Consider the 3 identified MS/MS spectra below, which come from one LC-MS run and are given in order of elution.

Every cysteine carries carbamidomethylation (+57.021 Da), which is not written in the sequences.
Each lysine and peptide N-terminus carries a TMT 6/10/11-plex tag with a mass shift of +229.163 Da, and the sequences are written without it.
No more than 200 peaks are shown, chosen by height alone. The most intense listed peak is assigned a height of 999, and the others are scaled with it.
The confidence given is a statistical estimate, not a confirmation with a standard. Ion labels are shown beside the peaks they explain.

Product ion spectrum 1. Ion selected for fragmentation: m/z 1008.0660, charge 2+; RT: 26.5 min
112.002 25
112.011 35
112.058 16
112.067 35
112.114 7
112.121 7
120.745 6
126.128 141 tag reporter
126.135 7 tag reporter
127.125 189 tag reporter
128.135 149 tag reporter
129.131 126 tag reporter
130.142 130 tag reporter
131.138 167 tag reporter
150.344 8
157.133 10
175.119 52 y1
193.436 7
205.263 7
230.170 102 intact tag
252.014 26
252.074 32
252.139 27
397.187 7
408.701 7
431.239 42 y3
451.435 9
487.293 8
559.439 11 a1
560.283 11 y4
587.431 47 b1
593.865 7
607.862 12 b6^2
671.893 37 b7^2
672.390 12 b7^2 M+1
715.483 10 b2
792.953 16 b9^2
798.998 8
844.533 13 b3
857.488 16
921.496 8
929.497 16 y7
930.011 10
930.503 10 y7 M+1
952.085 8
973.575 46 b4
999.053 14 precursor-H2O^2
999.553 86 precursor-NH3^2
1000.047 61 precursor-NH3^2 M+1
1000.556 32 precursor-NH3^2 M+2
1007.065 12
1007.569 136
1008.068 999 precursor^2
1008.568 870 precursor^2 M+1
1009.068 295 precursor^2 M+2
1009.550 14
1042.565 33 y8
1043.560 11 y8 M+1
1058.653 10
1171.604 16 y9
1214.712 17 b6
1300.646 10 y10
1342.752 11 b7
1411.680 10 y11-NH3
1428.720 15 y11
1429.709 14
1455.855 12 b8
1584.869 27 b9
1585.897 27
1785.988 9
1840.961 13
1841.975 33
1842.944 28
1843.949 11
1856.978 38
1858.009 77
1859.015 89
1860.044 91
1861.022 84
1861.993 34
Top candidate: KQEELQQLEQQR
Estimated confidence: 0.99
Elemental formula: C80[13C]8H149N23[15N]2O28 | Calculated monoisotopic mass: 2014.1213 Da | Matched intensity: 78% | Bonds covered: 10 of 11 | Protein: Plectin (PLEC, Q15149) | Location: 2706-2717 | Neutral mass: 2014.117 Da

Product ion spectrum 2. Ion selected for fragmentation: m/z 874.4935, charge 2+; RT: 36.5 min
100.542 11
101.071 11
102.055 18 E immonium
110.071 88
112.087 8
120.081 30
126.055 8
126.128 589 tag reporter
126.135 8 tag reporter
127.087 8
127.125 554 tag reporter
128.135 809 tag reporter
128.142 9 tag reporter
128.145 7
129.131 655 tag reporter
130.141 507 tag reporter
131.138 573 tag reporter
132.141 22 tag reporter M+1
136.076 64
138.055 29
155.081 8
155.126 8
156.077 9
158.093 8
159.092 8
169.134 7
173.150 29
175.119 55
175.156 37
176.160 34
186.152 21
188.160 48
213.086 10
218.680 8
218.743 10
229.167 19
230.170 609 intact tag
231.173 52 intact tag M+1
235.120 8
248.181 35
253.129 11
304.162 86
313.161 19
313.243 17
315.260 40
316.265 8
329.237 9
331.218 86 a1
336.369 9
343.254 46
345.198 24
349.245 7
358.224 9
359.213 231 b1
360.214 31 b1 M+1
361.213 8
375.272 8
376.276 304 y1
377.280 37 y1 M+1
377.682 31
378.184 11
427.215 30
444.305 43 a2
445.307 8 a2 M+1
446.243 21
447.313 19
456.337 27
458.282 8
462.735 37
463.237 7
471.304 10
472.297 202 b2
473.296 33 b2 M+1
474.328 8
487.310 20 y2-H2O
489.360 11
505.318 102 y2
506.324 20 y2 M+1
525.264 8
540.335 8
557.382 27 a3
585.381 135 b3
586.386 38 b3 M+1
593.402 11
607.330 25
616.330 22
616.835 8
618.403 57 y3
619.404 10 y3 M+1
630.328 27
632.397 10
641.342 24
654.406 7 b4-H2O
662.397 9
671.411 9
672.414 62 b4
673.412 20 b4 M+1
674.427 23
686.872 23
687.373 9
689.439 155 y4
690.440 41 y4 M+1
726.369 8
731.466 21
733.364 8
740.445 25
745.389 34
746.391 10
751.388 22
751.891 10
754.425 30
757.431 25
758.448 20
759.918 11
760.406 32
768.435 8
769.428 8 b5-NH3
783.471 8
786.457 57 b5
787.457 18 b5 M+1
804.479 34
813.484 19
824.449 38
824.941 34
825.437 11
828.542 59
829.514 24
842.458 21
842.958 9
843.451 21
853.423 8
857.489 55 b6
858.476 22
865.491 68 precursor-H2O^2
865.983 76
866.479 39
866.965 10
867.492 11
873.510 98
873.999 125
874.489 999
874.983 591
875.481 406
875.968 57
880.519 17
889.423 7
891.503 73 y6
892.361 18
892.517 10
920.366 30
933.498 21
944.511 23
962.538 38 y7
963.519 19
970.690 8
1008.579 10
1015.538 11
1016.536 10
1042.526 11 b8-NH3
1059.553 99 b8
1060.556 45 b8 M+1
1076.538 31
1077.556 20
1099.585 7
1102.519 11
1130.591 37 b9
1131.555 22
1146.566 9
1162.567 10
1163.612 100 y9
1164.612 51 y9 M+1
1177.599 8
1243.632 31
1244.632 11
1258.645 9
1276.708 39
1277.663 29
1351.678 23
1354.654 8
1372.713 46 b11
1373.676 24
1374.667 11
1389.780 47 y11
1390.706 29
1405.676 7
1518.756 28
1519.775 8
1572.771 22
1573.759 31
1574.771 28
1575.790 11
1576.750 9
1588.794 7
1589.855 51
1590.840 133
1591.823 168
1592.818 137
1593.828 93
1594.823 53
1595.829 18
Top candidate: ELISNASDALEK
Estimated confidence: 0.99
Elemental formula: C70[13C]8H132N16[15N]2O26 | Calculated monoisotopic mass: 1746.9769 Da | Matched intensity: 55% | Bonds covered: 10 of 11 | Protein: Heat shock protein 75 kDa, mitochondrial (TRAP1, Q12931) | Location: 115-126 | Neutral mass: 1746.972 Da

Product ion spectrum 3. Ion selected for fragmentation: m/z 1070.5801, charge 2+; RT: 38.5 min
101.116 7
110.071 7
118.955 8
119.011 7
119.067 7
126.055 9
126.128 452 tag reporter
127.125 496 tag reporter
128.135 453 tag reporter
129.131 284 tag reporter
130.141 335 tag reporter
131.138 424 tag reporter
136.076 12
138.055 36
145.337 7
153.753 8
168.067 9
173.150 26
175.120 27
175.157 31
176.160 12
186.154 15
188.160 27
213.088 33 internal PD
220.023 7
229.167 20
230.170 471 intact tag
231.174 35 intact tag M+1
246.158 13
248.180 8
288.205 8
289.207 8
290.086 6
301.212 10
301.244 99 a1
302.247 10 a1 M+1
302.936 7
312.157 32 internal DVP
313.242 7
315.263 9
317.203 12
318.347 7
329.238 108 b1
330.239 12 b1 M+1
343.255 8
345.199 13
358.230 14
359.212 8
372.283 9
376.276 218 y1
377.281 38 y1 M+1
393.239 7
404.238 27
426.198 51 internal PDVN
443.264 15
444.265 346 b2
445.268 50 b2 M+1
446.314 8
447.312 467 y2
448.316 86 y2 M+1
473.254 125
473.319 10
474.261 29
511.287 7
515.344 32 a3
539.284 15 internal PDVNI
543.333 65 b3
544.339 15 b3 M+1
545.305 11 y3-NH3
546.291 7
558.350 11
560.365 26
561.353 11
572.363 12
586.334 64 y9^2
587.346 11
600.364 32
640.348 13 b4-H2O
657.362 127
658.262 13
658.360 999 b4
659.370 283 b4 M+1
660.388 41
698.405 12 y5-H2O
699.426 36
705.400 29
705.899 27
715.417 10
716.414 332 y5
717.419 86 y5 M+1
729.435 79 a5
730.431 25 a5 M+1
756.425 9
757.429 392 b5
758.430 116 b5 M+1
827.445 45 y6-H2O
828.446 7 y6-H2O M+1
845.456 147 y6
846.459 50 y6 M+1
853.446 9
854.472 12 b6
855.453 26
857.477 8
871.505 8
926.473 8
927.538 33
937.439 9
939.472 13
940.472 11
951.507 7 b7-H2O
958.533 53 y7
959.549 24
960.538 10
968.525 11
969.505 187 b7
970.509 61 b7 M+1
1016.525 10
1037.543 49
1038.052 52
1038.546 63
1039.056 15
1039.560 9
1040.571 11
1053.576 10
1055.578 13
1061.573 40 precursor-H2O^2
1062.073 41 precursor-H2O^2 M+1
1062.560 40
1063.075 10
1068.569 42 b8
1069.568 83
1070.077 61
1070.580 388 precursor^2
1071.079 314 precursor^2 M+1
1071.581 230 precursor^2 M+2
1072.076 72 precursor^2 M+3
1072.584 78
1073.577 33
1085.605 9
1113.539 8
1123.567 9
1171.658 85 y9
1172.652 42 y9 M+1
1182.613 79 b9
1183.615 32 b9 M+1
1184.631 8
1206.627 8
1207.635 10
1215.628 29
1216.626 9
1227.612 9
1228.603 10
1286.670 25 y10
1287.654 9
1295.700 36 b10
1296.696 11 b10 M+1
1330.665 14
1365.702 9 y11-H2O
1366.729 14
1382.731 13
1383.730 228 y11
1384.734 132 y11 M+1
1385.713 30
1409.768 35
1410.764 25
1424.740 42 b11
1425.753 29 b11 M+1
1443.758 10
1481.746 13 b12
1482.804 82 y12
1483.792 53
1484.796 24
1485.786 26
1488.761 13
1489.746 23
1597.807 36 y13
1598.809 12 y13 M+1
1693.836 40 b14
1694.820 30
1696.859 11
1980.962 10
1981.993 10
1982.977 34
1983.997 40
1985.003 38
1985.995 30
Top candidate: VDVDVPDVNIEGPDAK
Estimated confidence: 0.99
Elemental formula: C88[13C]8H156N20[15N]2O32 | Calculated monoisotopic mass: 2139.1465 Da | Matched intensity: 80% | Bonds covered: 14 of 15 | Protein: Neuroblast differentiation-associated protein AHNAK (AHNAK, Q09666) | Neutral mass: 2139.146 Da

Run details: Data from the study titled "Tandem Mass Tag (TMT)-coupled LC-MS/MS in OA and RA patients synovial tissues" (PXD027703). organism=Homo sapiens. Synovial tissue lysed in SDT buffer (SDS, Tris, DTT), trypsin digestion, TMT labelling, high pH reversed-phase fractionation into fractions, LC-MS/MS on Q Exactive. Sample conditions: run type: fraction series; material: synovial tissue; mixed groups: rheumatoid arthritis pools and osteoarthritis pools; extract: high pH reversed-phase peptide fraction. Digestion protease: trypsin. Instrument: Q Exactive (fragmentation by HCD).